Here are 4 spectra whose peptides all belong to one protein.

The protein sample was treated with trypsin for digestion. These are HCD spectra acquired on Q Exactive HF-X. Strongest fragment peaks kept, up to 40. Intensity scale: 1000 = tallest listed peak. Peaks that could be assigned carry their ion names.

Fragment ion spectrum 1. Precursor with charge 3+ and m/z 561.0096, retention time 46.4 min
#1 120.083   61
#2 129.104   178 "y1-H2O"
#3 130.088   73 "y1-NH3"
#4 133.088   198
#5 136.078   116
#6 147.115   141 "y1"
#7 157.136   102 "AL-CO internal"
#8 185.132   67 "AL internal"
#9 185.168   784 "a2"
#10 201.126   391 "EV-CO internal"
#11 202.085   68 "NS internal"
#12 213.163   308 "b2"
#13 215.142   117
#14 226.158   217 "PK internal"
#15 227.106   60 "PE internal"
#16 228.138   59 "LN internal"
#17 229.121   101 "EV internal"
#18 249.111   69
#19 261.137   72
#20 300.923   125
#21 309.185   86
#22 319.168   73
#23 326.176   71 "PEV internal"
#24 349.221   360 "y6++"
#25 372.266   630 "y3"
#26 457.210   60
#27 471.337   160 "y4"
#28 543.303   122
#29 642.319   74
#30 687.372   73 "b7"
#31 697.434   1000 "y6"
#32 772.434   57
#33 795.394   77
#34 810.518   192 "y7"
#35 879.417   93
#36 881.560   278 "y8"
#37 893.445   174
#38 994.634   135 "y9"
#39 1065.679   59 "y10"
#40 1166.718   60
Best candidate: VLNSTTALALPEVPKK (prob. 99%)

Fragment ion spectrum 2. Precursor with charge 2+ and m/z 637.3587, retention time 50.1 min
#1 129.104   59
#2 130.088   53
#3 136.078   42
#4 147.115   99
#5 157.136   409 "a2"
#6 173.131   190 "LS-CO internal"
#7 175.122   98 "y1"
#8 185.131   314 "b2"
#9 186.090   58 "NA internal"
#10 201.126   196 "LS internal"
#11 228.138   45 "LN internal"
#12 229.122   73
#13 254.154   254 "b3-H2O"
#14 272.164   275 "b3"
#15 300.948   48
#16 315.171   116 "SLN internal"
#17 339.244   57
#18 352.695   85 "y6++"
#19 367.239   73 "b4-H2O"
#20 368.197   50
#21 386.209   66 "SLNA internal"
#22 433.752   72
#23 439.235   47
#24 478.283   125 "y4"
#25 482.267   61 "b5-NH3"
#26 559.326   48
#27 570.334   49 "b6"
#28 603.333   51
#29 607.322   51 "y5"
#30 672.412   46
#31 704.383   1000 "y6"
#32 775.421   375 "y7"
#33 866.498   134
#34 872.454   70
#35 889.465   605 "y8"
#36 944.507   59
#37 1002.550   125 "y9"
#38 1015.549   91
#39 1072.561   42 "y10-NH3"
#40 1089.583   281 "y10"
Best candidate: ALSLNAPEGFVR (prob. 99%)

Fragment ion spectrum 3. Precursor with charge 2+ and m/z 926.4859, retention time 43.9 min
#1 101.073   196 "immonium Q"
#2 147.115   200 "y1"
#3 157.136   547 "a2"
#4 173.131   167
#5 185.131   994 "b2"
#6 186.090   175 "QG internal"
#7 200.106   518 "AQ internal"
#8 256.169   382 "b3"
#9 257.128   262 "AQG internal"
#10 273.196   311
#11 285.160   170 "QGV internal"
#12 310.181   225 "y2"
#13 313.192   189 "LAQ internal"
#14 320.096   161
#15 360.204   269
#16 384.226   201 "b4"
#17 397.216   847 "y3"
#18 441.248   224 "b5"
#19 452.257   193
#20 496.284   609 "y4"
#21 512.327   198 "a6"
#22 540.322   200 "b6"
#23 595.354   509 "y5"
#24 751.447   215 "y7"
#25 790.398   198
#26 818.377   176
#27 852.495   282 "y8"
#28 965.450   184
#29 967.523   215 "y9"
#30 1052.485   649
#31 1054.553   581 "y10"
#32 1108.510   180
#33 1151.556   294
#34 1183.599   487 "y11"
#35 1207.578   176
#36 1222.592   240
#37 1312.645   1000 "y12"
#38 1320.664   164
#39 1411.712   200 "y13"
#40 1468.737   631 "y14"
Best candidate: ALAQGVEESDTGVVVSYK (prob. 99%)

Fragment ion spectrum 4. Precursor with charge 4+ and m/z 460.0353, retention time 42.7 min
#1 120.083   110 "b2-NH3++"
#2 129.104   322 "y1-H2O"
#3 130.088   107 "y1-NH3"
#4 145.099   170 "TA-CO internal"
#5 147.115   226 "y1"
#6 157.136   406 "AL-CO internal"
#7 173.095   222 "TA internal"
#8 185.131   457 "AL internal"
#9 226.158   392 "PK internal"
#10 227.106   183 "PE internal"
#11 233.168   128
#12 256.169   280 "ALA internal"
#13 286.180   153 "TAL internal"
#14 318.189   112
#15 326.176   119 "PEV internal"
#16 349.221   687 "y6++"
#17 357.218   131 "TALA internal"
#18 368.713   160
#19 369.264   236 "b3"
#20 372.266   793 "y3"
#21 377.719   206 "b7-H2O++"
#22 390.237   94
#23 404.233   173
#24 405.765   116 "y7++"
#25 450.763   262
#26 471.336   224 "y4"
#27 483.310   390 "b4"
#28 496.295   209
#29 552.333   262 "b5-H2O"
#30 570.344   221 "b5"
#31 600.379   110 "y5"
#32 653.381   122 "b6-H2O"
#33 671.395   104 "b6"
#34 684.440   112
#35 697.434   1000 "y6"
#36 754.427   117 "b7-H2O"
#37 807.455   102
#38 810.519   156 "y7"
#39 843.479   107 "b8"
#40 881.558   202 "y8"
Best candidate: RVLNSTTALALPEVPKK (prob. 99%)

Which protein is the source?
Dihydrolipoyl dehydrogenase (lpdA, A0A1D2LH46, Brochothrix thermosphacta).

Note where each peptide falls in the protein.
RVLNSTTALALPEVPKK (162-178), VLNSTTALALPEVPKK (163-178), ALAQGVEESDTGVVVSYK (238-255), ALSLNAPEGFVR (388-399).

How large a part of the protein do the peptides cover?
10% of the sequence (47 out of 467 residues).